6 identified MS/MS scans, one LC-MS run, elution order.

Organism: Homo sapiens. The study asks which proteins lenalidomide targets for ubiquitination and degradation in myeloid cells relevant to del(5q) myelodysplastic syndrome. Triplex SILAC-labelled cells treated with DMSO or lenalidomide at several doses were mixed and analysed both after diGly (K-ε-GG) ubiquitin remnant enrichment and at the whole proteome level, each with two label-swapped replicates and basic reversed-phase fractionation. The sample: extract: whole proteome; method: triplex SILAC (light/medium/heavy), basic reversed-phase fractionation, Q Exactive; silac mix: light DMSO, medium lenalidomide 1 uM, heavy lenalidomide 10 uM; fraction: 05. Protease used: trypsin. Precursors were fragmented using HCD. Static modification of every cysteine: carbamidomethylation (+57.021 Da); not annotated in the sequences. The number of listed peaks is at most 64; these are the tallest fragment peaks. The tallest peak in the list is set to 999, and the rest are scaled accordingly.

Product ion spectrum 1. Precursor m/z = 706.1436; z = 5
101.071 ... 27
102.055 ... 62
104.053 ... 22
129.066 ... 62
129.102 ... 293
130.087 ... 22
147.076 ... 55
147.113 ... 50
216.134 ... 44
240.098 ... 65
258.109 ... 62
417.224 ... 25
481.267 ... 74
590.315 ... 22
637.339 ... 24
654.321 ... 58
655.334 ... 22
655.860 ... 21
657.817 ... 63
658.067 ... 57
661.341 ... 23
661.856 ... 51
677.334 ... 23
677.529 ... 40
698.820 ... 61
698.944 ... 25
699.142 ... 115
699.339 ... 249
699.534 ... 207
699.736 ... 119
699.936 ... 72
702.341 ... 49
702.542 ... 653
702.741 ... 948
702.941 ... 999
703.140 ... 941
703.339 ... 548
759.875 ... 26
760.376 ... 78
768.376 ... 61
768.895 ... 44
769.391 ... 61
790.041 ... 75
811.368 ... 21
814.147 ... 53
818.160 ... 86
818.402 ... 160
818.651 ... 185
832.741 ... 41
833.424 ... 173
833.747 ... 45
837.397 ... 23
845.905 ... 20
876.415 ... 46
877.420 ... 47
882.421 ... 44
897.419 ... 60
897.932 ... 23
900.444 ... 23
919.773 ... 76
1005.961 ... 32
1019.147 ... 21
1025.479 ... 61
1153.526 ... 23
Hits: {"EQSKQAVEMKNDKSEEEQSSSSVKKDETNVK": "probable"}
Mass error: +2.1 ppm | Backbone bonds with an ion: 12 of 30 | Precursor neutral mass: 3525.682 Da
Fragment annotation: 147.113 (y1), 590.315 (y5), 833.424 (y7), 417.224 (y7²⁺), 481.267 (y8²⁺), 661.341 (y12²⁺), 768.895 (y14²⁺), 897.932 (y16²⁺), 1005.961 (y18²⁺), 790.041 (y21³⁺), 832.741 (y22³⁺), 876.415 (y23³⁺), 258.109 (b2), 900.444 (b8), 129.102 (y1-H2O), 130.087 (y1-NH3), 760.376 (y14-NH3²⁺), 240.098 (b2-H2O), 654.321 (b6-H2O), 882.421 (b8-H2O), 102.055 (a1), 702.542 (prec-H2O⁵⁺), 702.741 (prec-NH3⁵⁺), 101.071 (imm(Q)), 104.053 (imm(M)), 702.941 (prec-NH3⁵⁺ M+1), 703.140 (prec-NH3⁵⁺ M+2), 703.339 (prec-NH3⁵⁺ M+3), 769.391 (y14²⁺ M+1)

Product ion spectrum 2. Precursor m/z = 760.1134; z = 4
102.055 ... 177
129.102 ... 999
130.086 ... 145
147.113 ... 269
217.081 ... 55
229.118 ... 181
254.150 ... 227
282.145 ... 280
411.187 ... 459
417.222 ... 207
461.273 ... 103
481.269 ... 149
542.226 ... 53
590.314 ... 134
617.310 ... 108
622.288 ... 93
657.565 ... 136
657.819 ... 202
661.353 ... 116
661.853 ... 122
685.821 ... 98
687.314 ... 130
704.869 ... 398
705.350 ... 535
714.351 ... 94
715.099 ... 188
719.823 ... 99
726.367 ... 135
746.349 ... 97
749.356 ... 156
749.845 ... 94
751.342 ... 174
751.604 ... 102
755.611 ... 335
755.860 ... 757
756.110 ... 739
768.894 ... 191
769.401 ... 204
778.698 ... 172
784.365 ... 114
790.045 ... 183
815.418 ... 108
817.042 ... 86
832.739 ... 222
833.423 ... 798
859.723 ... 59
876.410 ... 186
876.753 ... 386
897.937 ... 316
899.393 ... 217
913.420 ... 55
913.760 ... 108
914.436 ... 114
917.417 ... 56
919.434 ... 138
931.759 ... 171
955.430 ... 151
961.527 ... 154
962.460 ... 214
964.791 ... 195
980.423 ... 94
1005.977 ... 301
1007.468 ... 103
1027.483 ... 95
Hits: {"[Gln->pyro-Glu]-QAVEMKNDKSEEEQSSSSVKKDETNVK": "confident"}
Mass error: +1.7 ppm | Backbone bonds with an ion: 18 of 26 | Precursor neutral mass: 3036.424 Da
Fragment annotation: 147.113 (y1), 461.273 (y4), 590.314 (y5), 705.350 (y6), 833.423 (y7), 417.222 (y7²⁺), 961.527 (y8), 481.269 (y8²⁺), 661.353 (y12²⁺), 704.869 (y13²⁺), 768.894 (y14²⁺), 897.937 (y16²⁺), 962.460 (y17²⁺), 1005.977 (y18²⁺), 790.045 (y21³⁺), 832.739 (y22³⁺), 876.410 (y23³⁺), 919.434 (y24³⁺), 282.145 (b3), 411.187 (b4), 542.226 (b5), 784.365 (b7), 899.393 (b8), 1027.483 (b9), 622.288 (b11²⁺), 859.723 (b23³⁺), 129.102 (y1-H2O), 130.086 (y1-NH3), 815.418 (y7-H2O), 980.423 (b18-H2O²⁺), 254.150 (a3), 755.611 (prec-H2O⁴⁺), 755.860 (prec-NH3⁴⁺), 217.081 (internal SE), 229.118 (internal VE), 102.055 (imm(E)), 661.853 (y12²⁺ M+1), 756.110 (prec-NH3⁴⁺ M+1), 769.401 (y14²⁺ M+1)

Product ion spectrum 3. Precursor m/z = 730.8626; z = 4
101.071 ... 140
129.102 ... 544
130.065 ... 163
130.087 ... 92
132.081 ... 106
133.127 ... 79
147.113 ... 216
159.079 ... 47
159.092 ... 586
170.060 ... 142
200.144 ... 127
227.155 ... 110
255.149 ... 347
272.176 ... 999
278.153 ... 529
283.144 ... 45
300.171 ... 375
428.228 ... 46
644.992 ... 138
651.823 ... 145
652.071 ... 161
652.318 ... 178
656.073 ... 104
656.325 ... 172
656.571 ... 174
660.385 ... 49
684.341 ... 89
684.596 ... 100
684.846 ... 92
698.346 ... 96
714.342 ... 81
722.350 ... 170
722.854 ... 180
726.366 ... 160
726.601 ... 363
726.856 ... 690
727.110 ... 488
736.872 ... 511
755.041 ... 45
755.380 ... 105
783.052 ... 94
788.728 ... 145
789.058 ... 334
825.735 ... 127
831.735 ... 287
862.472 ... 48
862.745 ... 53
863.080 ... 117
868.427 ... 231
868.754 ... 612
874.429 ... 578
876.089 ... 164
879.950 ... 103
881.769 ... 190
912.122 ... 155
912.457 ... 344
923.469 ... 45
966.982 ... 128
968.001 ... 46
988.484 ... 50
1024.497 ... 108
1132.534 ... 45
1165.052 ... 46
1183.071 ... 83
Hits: {"WLQETSKDSSGTKPANKRPMSSPEMK": "probable"}
Mass error: -0.2 ppm | Backbone bonds with an ion: 12 of 25 | Precursor neutral mass: 2919.421 Da
Fragment annotation: 147.113 (y1), 278.153 (y2), 736.872 (y13²⁺), 879.950 (y16²⁺), 923.469 (y17²⁺), 966.982 (y18²⁺), 644.992 (y18³⁺), 1024.497 (y19²⁺), 755.041 (y21³⁺), 788.728 (y22³⁺), 831.735 (y23³⁺), 874.429 (y24³⁺), 656.073 (y24⁴⁺), 912.122 (y25³⁺), 684.341 (y25⁴⁺), 300.171 (b2), 428.228 (b3), 988.484 (b8), 881.769 (b24³⁺), 129.102 (y1-H2O), 130.087 (y1-NH3), 272.176 (a2), 726.366 (prec-H2O⁴⁺), 726.601 (prec-NH3⁴⁺), 101.071 (imm(Q)), 159.092 (imm(W)), 656.325 (y24⁴⁺ M+1), 656.571 (y24⁴⁺ M+2), 684.596 (y25⁴⁺ M+1), 684.846 (y25⁴⁺ M+2), 726.856 (prec-NH3⁴⁺ M+1), 727.110 (prec-NH3⁴⁺ M+2), 755.380 (y21³⁺ M+1), 789.058 (y22³⁺ M+1), 912.457 (y25³⁺ M+1)

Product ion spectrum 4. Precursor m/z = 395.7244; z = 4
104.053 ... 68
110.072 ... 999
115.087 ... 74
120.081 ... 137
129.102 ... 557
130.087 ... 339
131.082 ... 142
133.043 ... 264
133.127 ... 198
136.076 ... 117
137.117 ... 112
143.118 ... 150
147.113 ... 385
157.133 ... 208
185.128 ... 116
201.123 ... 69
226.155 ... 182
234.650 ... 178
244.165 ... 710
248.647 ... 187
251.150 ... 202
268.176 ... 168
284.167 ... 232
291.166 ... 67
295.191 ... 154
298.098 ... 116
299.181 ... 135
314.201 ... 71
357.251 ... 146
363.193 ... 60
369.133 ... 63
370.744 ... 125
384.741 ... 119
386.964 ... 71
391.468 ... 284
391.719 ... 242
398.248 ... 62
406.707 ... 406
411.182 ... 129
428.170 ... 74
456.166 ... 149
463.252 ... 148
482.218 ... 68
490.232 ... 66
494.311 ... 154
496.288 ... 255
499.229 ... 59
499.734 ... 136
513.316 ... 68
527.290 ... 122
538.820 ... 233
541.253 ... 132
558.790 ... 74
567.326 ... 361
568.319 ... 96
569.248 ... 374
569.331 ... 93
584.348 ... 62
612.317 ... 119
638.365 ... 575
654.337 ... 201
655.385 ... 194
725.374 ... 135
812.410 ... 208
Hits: {"KRVEAALSACHLPK": "confident"}
Mass error: +1.3 ppm | Backbone bonds with an ion: 10 of 13 | Precursor neutral mass: 1578.868 Da
Fragment annotation: 147.113 (y1), 244.165 (y2), 357.251 (y3), 494.311 (y4), 654.337 (y5), 725.374 (y6), 363.193 (y6²⁺), 812.410 (y7), 406.707 (y7²⁺), 463.252 (y8²⁺), 513.316 (b4), 584.348 (b5), 655.385 (b6), 384.741 (b7²⁺), 612.317 (b11²⁺), 129.102 (y1-H2O), 130.087 (y1-NH3), 226.155 (y2-H2O), 268.176 (b2-NH3), 496.288 (b4-NH3), 248.647 (b4-NH3²⁺), 567.326 (b5-NH3), 284.167 (b5-NH3²⁺), 638.365 (b6-NH3), 391.468 (prec-NH3⁴⁺), 157.133 (internal AL-CO), 185.128 (internal AL), 201.123 (internal LS), 251.150 (internal HL), 298.098 (internal CH), 369.133 (internal ACH), 411.182 (internal CHL), 456.166 (internal SACH), 482.218 (internal ACHL), 110.072 (imm(H)), 133.043 (imm(C(cam))), 391.719 (prec-NH3⁴⁺ M+1)

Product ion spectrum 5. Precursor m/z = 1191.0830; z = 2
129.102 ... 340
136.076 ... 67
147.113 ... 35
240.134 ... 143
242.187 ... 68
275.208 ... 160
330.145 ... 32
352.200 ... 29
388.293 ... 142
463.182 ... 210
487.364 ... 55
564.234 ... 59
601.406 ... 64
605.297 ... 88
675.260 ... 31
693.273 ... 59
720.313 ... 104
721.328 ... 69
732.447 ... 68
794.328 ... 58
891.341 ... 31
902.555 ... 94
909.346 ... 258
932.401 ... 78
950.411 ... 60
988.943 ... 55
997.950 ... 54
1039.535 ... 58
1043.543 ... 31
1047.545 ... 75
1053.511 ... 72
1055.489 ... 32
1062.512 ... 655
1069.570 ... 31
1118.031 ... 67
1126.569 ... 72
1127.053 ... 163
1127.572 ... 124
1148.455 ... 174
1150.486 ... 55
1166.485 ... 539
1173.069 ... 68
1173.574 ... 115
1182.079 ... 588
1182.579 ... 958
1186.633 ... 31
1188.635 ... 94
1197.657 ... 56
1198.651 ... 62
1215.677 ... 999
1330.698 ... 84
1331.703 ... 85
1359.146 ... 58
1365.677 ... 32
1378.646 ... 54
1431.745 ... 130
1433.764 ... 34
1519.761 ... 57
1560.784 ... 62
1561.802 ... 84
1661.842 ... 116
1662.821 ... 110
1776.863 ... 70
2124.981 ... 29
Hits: {"EKPSYDTETDPSEGLMNVLKK": "confident"}
Mass error: +1.9 ppm | Backbone bonds with an ion: 15 of 20 | Precursor neutral mass: 2380.151 Da
Fragment annotation: 147.113 (y1), 275.208 (y2), 388.293 (y3), 487.364 (y4), 601.406 (y5), 732.447 (y6), 902.555 (y8), 1215.677 (y11), 1330.698 (y12), 1431.745 (y13), 1560.784 (y14), 1661.842 (y15), 1776.863 (y16), 1062.512 (y19²⁺), 1126.569 (y20²⁺), 605.297 (b5), 720.313 (b6), 950.411 (b8), 1166.485 (b10), 1118.031 (b20²⁺), 129.102 (y1-H2O), 1197.657 (y11-H2O), 1198.651 (y11-NH3), 1053.511 (y19-H2O²⁺), 240.134 (b2-H2O), 932.401 (b8-H2O), 1148.455 (b10-H2O), 988.943 (b18-NH3²⁺), 1182.079 (prec-H2O²⁺), 1182.579 (prec-NH3²⁺), 242.187 (internal LK), 463.182 (internal PSYD), 564.234 (internal PSYDT), 693.273 (internal PSYDTE), 136.076 (imm(Y)), 1331.703 (y12 M+1)

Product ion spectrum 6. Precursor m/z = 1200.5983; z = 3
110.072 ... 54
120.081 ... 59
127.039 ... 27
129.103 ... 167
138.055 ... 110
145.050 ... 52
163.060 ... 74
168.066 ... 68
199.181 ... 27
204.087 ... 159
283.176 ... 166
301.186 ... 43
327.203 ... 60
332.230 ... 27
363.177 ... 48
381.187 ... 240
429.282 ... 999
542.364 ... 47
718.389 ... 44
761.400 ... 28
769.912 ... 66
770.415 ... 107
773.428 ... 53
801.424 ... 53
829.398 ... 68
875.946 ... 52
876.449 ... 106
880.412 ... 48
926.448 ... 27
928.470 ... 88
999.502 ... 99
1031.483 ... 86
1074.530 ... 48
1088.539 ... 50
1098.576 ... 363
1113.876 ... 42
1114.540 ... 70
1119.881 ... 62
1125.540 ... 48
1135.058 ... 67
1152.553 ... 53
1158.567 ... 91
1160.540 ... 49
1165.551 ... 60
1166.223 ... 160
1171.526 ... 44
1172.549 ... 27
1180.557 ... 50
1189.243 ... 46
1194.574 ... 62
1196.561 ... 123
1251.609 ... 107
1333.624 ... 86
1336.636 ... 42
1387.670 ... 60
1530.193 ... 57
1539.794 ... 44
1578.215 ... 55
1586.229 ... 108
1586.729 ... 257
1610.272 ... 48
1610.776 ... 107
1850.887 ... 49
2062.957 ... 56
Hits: {"KDHPFGFVAVPTKNPDGTMNLMNWECAIPGKK": "probable"}
Mass error: +5.8 ppm | Backbone bonds with an ion: 14 of 31 | Precursor neutral mass: 3598.773 Da
Fragment annotation: 332.230 (y3), 429.282 (y4), 542.364 (y5), 773.428 (y7), 1088.539 (y9), 1333.624 (y11), 1031.483 (y18²⁺), 1152.553 (y20²⁺), 1251.609 (y22²⁺), 1336.636 (y24²⁺), 1610.272 (y29²⁺), 381.187 (b3), 829.398 (b7), 928.470 (b8), 999.502 (b9), 1098.576 (b10), 769.912 (b14²⁺), 875.946 (b16²⁺), 1586.229 (b28²⁺), 129.103 (y1-H2O), 363.177 (b3-H2O), 761.400 (b14-NH3²⁺), 1125.540 (b21-NH3²⁺), 1194.574 (prec-H2O³⁺), 283.176 (internal PGK), 327.203 (internal PTK), 110.072 (imm(H)), 120.081 (imm(F)), 770.415 (b14²⁺ M+1), 876.449 (b16²⁺ M+1), 1586.729 (b28²⁺ M+1), 1610.776 (y29²⁺ M+1)